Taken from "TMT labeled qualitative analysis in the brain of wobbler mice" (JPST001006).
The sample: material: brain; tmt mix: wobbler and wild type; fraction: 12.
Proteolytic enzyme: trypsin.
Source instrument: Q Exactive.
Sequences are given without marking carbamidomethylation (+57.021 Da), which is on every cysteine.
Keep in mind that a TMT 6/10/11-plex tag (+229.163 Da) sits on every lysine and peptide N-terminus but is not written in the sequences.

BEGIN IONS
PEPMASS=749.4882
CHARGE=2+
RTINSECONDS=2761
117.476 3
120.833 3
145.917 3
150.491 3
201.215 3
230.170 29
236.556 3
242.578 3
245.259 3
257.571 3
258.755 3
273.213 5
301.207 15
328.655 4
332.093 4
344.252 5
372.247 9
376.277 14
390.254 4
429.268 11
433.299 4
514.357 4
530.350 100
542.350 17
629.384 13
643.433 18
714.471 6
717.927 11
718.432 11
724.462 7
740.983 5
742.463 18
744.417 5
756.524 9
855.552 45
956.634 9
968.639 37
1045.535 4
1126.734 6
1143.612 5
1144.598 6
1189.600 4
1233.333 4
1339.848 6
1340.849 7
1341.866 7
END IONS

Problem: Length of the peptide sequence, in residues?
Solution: A total of 11 residues.

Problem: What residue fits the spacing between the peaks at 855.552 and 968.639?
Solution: Measured gap 113.087 versus residue mass 113.084: a match to leucine or isoleucine (L/I).

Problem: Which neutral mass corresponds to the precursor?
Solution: That works out to 1496.962 Da: (m/z − 1.00728) × 2.

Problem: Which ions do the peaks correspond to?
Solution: y1 +K at 376.277, y2 +G at 433.299, y3 +P at 530.350, y4 +I at 643.433, y5 +L at 756.524, y7 +SL at 956.634, y9 +GI at 1126.734, b1 +A at 301.207, b2 +A at 372.247, b3 +G at 429.268, b4 +I at 542.350, b5 +S at 629.384, b6 +L at 742.463, b7 +L at 855.552, b8 +I at 968.639, b6-H2O at 724.462, a1 at 273.213, a2 at 344.252, a4 at 514.357, a6 at 714.471, prec-NH3++ at 740.983, cleaved tag at 230.170

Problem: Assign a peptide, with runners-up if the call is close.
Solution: AAGISLLIPGK - 99%

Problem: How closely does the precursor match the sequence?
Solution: Against the calculated m/z of 749.4921, the error is -5.2 ppm.